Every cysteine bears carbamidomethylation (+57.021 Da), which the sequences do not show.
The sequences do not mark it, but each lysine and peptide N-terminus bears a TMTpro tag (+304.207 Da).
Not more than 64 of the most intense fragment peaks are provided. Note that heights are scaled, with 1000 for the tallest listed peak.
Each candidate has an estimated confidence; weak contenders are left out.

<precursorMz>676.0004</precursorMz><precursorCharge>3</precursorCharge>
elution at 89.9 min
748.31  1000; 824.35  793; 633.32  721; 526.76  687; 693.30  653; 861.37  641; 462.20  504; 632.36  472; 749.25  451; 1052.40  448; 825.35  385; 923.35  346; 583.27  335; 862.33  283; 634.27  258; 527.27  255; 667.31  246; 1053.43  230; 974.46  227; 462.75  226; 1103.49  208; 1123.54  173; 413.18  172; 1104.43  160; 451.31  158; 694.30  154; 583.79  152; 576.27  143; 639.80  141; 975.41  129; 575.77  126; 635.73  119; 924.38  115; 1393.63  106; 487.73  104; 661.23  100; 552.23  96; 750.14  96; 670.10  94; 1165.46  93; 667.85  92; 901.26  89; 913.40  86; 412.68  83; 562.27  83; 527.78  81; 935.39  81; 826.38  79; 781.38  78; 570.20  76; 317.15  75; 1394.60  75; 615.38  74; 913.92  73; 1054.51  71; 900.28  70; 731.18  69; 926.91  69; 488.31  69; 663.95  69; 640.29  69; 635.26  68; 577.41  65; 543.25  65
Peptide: DSADMVELLDGYTHR (very strong)
Mods: only the fixed ones
Molecular formula: C80[13C]7H137N21[15N]2O30S
Error: -0.2 ppm
Matched intensity: 77%
Bonds covered: 10 of 14
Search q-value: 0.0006
Observed mass: 2024.979 Da
Order not fixed by the main ion series: D1-D4, T13-H14
Explained peaks: 317.15: y5^2 | 412.68: b5^2 | 413.18: y3 | 462.20: b6^2 | 487.73: y8^2 | 526.76: b7^2 | 543.25: y9-H2O^2 | 552.23: y9^2 | 576.27: y4 | 577.41: y4+i | 583.27: b8^2 | 615.38: y5-H2O | 633.32: y5 | 634.27: y5+i | 639.80: b9^2 | 667.31: y11^2 | 670.10: precursor-H2O^3 | 693.30: b4 | 694.30: b4+i | 731.18: y6-NH3 | 748.31: y6 | 749.25: y6+i | 824.35: b5 | 825.35: b5+i | 861.37: y7 | 862.33: y7+i | 923.35: b6 | 924.38: b6+i | 926.91: b14^2 | 974.46: y8 | 975.41: y8+i | 1052.40: b7 | 1053.43: b7+i | 1103.49: y9 | 1104.43: y9+i | 1165.46: b8 | 1393.63: b10 | 1394.60: b10+i

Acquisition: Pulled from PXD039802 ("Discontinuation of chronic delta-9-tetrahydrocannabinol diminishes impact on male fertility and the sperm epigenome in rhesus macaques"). The material is from Macaca mulatta. Sample details: run type: fraction series; material: seminal fluid; mixed conditions: pre-THC, moderate THC, heavy THC and post-discontinuation samples plus pooled reference. Digestion protease: trypsin. Spectrometer: Orbitrap Fusion. Fragments were measured at unit resolution, so match them within 0.5 m/z.